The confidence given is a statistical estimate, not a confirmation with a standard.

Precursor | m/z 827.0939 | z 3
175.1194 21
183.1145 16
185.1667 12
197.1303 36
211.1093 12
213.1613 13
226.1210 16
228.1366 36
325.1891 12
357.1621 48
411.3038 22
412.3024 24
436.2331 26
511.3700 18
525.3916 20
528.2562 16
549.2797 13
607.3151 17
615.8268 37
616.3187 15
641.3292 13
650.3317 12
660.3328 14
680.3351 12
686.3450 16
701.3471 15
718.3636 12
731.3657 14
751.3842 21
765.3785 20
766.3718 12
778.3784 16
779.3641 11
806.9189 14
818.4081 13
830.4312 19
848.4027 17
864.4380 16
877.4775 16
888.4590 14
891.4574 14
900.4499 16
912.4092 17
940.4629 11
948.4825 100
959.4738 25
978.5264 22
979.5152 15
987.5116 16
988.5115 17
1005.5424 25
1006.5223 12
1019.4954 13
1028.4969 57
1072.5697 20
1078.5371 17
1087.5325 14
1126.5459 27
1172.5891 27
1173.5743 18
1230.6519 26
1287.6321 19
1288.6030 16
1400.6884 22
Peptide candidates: {"INPVC(+57.02)PADLVIDH(+57.02)SIQVDFNR": 0.75}
Precursor neutral mass: 2478.260 Da
Ions assigned: 175.12: y1 | 436.23: y3 | 650.33: y5 | 778.38: y6 | 891.46: y7 | 1172.59: y9 | 1287.63: y10 | 1400.69: y11 | 806.92: y13++ | 864.44: y14++ | 948.48: y16++ | 1028.50: y17++ | 1126.55: y19++ | 228.14: b2 | 325.19: b3 | 751.38: b13++ | 1019.50: y17-H2O++ | 211.11: b2-NH3 | 1087.53: b19-NH3++ | 357.16: internal-PVC(+57.02)

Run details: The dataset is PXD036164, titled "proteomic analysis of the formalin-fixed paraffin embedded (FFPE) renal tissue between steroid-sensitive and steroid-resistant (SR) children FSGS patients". Organism of origin: Homo sapiens. Sample conditions: material: kidney biopsy, formalin-fixed paraffin-embedded; clinical group: focal segmental glomerulosclerosis (children). The peptides come from proteins digested with trypsin. Instrument: Q Exactive HF, HCD.